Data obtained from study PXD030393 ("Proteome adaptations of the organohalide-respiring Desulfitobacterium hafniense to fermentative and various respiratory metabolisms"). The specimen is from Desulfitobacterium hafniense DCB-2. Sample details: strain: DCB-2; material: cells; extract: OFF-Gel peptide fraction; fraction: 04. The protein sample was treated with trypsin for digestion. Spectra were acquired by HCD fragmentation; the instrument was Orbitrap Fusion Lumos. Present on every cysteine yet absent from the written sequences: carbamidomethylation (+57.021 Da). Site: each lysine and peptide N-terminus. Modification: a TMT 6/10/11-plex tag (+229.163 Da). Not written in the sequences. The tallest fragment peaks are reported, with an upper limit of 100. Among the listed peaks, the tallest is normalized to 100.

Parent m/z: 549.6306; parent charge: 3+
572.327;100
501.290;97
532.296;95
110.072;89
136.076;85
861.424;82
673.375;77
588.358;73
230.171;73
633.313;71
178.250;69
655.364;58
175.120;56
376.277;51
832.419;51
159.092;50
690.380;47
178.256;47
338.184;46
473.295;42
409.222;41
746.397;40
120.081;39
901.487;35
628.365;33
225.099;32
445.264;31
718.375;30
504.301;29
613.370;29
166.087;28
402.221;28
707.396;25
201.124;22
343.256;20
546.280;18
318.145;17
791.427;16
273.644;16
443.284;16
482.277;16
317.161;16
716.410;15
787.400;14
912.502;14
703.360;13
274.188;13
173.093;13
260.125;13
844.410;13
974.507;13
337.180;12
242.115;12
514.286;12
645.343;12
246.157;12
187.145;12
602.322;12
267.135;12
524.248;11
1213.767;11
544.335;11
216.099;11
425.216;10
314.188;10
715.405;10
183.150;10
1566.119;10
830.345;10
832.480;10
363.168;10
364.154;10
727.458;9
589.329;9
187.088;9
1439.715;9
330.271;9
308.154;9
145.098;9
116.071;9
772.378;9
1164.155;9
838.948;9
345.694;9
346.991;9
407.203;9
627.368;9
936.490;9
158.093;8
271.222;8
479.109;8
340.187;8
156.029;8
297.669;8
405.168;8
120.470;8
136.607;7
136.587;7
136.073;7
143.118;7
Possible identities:
#1 DGVATLN[Deamidated]LSHSFR, probability 0.99
Molecular formula: C69[13C]4H116N19[15N]O23
Calculated monoisotopic mass: 1645.8627 Da
Error: +4.4 ppm
Explained intensity: 43%
Bond coverage: 10 of 12
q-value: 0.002
Source protein: Spore germination protein-like protein (Dhaf_4218, B8FTY3)
Ion assignments: 572.327 b4, 501.290 b3, 110.072 imm. H, 861.424 y7, 673.375 b5, 230.171 tag ion, 633.313 y5, 655.364 b5-18, 175.120 y1, 338.184 internal LSH, 473.295 a3, 409.222 y3, 746.397 y6, 120.081 imm. F, 901.487 b7, 402.221 b2, 546.280 y4, 273.644 y4^2+, 317.161 y5^2+, 974.507 y8, 544.335 a4, 425.216 internal LSHS, 308.154 y5-18^2+, 158.093 y1-17